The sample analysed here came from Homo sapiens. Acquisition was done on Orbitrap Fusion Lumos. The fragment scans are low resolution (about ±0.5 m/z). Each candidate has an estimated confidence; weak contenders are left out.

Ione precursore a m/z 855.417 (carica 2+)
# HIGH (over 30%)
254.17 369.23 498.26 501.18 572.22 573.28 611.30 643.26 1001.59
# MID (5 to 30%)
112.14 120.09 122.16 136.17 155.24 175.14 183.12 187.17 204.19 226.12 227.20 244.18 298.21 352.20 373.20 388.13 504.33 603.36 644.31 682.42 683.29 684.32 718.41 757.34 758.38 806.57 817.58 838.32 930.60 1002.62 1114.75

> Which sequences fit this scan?
S[Phospho]LADELALVDVLEDK
ID confidence: 0.99

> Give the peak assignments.
- 183.12: b2-H3PO4
- 244.18: y2-H2O
- 254.17: b3-H3PO4
- 352.20: b3
- 369.23: b4-H3PO4
- 373.20: y3-H2O
- 498.26: b5-H3PO4
- 501.18: y9²⁺
- 504.33: y4
- 603.36: y5
- 611.30: b6-H3PO4
- 682.42: b7-H3PO4
- 718.41: y6
- 806.57: prec-H3PO4²⁺
- 817.58: y7
- 930.60: y8
- 1001.59: y9
- 1002.62: y9+i
- 1114.75: y10

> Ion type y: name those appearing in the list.
y4, y5, y6, y7, y8, y9 and y10.

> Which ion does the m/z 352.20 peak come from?
The ion b3 gives the peak at m/z 352.20; it corresponds to the first 3 residues (SLA), charge 1+.

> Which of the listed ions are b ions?
b3.

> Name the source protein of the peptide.
L-lactate dehydrogenase B chain (LDHB, P07195), residues 44 to 58.